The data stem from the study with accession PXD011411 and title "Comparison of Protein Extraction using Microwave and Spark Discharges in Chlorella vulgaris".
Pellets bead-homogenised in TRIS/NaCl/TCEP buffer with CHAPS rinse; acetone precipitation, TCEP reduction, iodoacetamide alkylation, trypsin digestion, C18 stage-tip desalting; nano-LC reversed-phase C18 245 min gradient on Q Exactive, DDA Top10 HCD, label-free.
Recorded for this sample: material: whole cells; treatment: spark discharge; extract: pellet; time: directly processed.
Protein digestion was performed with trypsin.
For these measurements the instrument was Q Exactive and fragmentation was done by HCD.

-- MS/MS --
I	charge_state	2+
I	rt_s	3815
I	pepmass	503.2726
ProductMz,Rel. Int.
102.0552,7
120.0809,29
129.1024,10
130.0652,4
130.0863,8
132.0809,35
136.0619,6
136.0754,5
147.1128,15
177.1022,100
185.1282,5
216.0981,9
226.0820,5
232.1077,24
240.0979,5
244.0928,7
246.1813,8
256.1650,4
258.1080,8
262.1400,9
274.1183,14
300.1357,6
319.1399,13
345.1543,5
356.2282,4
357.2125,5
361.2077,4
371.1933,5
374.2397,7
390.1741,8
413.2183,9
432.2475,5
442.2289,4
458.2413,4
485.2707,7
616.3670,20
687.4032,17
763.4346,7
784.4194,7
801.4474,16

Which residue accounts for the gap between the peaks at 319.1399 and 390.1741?
The observed gap, 71.0342, agrees with the residue mass of alanine (A), 71.0371.

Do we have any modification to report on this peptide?
Yes, it bears carbamidomethylation on the N-terminus.

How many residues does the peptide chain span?
It contains 8 residues.

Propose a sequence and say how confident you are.
[Carbamidomethyl]-FNALEQVK
Chance of being right: 90%
Lower-ranked matches: none in contention

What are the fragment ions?
mz,ion
102.0552,imm(E)
120.0809,imm(F)
129.1024,y1-H2O
130.0863,y1-NH3
147.1128,y1
177.1022,a1
185.1282,int(AL)
240.0979,int(EQ-H2O)
246.1813,y2
258.1080,int(EQ)
319.1399,b2
356.2282,y3-H2O
357.2125,y3-NH3
371.1933,int(LEQ)
374.2397,y3
390.1741,b3
442.2289,int(ALEQ)
485.2707,y4-H2O
616.3670,y5
687.4032,y6
784.4194,y7-NH3
801.4474,y7

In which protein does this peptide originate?
Cytochrome b559 subunit alpha (psbE, P56309), residues 70 to 77 (not unique: other genes encoding it, 1).

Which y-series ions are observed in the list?
y1, y2, y3, y5, y6 and y7.

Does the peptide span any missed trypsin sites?
None.